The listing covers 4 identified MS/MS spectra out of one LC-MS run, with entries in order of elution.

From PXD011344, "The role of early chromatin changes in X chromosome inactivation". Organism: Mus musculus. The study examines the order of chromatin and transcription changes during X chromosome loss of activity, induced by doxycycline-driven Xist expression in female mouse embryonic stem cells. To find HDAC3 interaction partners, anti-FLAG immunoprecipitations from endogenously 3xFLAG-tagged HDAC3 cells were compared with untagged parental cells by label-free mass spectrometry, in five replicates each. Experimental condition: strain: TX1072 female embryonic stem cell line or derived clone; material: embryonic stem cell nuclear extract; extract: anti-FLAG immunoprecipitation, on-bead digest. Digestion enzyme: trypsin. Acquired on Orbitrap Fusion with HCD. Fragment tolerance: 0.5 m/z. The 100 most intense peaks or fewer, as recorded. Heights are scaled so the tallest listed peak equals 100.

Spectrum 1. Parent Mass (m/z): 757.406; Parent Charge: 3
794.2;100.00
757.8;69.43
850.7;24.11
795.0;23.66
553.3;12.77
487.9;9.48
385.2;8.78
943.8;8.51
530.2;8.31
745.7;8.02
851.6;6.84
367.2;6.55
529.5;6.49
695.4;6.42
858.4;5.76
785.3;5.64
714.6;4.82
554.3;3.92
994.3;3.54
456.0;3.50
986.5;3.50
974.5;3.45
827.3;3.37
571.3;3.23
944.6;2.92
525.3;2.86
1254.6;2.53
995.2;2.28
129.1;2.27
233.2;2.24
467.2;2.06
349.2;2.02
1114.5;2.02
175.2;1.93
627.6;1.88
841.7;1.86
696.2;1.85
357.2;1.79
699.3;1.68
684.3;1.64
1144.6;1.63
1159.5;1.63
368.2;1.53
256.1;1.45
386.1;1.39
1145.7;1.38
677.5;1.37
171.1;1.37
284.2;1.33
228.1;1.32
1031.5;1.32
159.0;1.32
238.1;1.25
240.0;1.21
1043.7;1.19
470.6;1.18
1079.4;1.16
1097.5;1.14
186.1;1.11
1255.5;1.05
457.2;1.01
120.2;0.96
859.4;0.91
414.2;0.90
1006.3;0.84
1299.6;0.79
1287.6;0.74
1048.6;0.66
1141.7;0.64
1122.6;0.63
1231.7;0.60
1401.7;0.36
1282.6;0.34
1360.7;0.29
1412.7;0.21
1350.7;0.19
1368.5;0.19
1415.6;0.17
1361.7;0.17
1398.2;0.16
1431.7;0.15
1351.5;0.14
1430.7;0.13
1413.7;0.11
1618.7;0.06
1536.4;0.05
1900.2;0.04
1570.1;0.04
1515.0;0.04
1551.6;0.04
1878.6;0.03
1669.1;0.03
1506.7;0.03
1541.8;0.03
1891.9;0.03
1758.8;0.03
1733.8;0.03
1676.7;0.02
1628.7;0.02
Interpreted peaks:
m/z 456.0: y8++
m/z 745.7: y13++
m/z 794.2: y14++ +P
m/z 850.7: y15++ +L
m/z 943.8: y16++ +W
m/z 994.3: y17++ +T
m/z 695.4: y18+++ +P
m/z 714.6: y19+++ +G
m/z 385.2: b4
m/z 571.3: b5 +W
m/z 367.2: b4-H2O
m/z 553.3: b5-H2O or y5-NH3
m/z 368.2: b4-H2O 13C
m/z 386.1: b4 13C
Candidate peptides: {"(ac)-SGPTWLPPKQPEPSRLPQGR": "90%"}
Formula: C102H160N30O29; Organism: Mus musculus

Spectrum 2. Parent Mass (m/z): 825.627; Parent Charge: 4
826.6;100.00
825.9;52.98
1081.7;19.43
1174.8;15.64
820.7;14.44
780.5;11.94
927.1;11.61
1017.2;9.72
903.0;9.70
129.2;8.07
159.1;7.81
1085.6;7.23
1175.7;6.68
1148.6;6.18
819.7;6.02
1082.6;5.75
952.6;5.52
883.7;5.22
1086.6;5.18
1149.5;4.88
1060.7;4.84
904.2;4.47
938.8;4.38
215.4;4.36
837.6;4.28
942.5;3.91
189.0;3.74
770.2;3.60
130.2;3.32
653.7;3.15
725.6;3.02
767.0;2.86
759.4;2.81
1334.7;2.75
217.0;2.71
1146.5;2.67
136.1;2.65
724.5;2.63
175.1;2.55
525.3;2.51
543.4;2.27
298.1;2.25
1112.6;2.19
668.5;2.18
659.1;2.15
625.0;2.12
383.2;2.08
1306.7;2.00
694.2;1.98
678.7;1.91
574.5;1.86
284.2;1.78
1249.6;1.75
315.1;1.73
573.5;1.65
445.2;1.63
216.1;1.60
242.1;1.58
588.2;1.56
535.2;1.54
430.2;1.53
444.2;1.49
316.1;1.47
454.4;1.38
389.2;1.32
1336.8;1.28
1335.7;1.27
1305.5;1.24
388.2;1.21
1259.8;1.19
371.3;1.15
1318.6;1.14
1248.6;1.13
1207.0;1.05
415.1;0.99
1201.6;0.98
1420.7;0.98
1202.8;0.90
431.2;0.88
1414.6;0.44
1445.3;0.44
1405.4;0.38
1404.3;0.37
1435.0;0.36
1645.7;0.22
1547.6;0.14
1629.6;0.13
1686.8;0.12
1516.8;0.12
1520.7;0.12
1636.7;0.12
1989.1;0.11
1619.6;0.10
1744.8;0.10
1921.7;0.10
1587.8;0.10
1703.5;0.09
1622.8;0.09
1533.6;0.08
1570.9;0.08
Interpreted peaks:
m/z 383.2: y3 +HVK
m/z 454.4: y4 +A
m/z 525.3: y5 +A
m/z 725.6: y7 +SL
m/z 1085.6: y11
m/z 543.4: y11++
m/z 1248.6: y12 +Y
m/z 625.0: y12++
m/z 1305.5: y13 +G
m/z 653.7: y13++
m/z 1420.7: y14 +D
m/z 1636.7: y16 +SE
m/z 883.7: y17++ +E
m/z 927.1: y18++ +S
m/z 189.0: b2 +TS
m/z 1148.6: b10
m/z 1334.7: b11 +W
m/z 724.5: b12++ +L
m/z 129.2: y1-H2O
m/z 284.2: b3-H2O
m/z 1414.6: b26-H2O++
m/z 1306.7: a11
m/z 136.1: immonium Y
m/z 159.1: immonium W
m/z 1086.6: y11 13C
m/z 1149.5: b10 13C
m/z 1335.7: b11 13C
Candidate peptides: {"TSITDSREEEWLSESEDGYGSTDSLAAHVK": "90%"}
Formula: C138H211N37O57; Organism: Mus musculus

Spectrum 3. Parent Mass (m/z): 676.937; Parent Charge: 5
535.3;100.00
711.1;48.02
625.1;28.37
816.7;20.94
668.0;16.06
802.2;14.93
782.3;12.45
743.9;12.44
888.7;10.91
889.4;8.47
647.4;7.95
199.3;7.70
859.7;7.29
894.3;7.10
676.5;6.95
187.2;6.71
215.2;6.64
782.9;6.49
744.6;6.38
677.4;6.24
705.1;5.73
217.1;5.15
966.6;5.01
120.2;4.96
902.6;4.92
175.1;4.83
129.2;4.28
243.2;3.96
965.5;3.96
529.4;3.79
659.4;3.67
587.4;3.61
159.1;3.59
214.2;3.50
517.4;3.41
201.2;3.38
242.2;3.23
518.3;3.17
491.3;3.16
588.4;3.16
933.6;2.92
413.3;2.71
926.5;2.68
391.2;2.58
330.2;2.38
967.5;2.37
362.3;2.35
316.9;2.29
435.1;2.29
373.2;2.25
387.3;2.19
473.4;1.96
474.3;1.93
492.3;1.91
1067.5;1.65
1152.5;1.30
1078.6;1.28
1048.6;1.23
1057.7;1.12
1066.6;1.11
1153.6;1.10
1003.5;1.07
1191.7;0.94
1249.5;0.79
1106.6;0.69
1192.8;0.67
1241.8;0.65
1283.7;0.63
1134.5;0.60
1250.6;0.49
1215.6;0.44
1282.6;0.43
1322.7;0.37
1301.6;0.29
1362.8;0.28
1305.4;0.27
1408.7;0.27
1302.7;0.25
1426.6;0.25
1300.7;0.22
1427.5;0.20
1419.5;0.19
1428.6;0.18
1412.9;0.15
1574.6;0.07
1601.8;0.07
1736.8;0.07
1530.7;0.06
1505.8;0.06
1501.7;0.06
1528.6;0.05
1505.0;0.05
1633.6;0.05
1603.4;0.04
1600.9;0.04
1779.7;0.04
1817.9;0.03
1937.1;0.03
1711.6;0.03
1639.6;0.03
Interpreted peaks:
m/z 435.1: y3 +LFR
m/z 744.6: y6 +VLP
m/z 802.2: y14++
m/z 625.1: y17+++ +PGD
m/z 668.0: y18+++ +E
m/z 711.1: y19+++ +E
m/z 743.9: y20+++ +V
m/z 782.3: y21+++ +D
m/z 816.7: y22+++ +C
m/z 926.5: y25+++ +LSE
m/z 391.2: b4
m/z 889.4: b17++
m/z 373.2: b4-H2O
m/z 587.4: b6-H2O
m/z 120.2: immonium F
Candidate peptides: {"SSSEITLSECDVEEPGDPRGTRHPGVLPLFR": "98%"}
Formula: C144H230N42O50S; Organism: Mus musculus

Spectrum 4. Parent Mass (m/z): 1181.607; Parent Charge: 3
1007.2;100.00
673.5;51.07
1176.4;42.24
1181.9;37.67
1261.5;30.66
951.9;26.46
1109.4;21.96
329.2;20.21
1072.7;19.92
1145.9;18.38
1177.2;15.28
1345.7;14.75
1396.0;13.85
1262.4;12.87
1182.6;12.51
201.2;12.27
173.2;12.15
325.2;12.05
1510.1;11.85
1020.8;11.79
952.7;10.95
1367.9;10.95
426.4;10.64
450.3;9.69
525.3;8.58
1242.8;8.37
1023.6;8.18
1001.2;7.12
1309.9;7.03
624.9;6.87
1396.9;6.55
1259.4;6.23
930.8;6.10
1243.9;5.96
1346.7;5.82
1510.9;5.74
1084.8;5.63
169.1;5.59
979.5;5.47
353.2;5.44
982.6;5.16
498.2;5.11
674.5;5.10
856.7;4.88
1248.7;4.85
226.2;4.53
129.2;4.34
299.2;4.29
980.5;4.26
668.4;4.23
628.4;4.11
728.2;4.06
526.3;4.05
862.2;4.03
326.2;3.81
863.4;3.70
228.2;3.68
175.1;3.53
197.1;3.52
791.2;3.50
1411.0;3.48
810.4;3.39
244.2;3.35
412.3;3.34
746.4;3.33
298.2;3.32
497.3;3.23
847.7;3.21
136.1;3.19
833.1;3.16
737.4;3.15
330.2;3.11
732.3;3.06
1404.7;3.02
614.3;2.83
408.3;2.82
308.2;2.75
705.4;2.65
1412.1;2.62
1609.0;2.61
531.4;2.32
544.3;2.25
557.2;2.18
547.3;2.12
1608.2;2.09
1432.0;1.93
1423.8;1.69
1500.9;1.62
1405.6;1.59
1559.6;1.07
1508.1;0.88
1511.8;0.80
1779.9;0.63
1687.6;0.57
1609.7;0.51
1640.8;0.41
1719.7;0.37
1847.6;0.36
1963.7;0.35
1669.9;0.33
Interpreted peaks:
m/z 450.3: y3 +FRK
m/z 1020.8: y18++
m/z 1176.4: y21++ +PVD
m/z 1261.5: y23++ +GL
m/z 1396.0: y26++ +GPD
m/z 1510.1: y28++ +PM
m/z 1007.2: y28+++
m/z 1072.7: y30+++ +PV
m/z 201.2: b2 +TV
m/z 329.2: b3 +Q
m/z 426.4: b4 +P
m/z 525.3: b5 +V
m/z 810.4: b8 +PMG
m/z 129.2: y1-H2O
m/z 547.3: y4-H2O
m/z 408.3: b4-H2O
m/z 173.2: a2
m/z 136.1: immonium Y
m/z 526.3: b5 13C
Candidate peptides: {"TVQPVPMGPDGLPVDASAVSNNYIQTLGRDFRK": "90%"}
Formula: C155H248N44O49S